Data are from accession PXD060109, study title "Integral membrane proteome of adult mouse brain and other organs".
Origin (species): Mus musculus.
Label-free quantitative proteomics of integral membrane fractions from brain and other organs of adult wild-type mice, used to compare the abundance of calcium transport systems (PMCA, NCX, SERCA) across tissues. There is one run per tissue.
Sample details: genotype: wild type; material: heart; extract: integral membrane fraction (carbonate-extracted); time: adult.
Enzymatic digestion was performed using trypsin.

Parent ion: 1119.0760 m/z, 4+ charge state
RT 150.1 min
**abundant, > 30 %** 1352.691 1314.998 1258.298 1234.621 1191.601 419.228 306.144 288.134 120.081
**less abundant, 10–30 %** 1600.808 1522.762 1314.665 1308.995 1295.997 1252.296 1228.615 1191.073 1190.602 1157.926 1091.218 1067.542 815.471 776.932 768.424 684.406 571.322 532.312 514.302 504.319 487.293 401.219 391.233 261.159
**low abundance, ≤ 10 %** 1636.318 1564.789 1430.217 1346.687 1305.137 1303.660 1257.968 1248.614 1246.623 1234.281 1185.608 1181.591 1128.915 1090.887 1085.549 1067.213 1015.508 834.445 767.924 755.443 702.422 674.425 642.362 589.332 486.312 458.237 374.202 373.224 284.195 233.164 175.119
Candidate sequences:
- GTFLLGLAETSLAGVANHLLDC(cam)FIYEDQIRPQDREELLR	strong, 90%
Order taken from the database: G1-F3, E9-L12, G14-D21, C22-E26, Q28-D33, R34-L38
Peak identities:
288.134 → b3-H2O
120.081 → imm(F)
306.144 → b3
419.228 → b4
1352.691 → y21-NH3++
391.233 → a4
776.932 → y12++
1091.218 → y27+++ iso1
1190.602 → y18++
1067.542 → y26+++ iso1
815.471 → y6
514.302 → b5-H2O
504.319 → a5
571.322 → b6-H2O
1314.665 → y34+++
684.406 → b7-H2O
261.159 → int FL
532.312 → b5
401.219 → b4-H2O
768.424 → y12-NH3++
589.332 → b6
1257.968 → y32+++
755.443 → b8-H2O
674.425 → a7
233.164 → int FL-CO
1181.591 → y18-H2O++
175.119 → y1
767.924 → y12-H2O++
1234.281 → y31+++
702.422 → b7
284.195 → int LLG
1067.213 → y26+++
834.445 → y13++
1090.887 → y27+++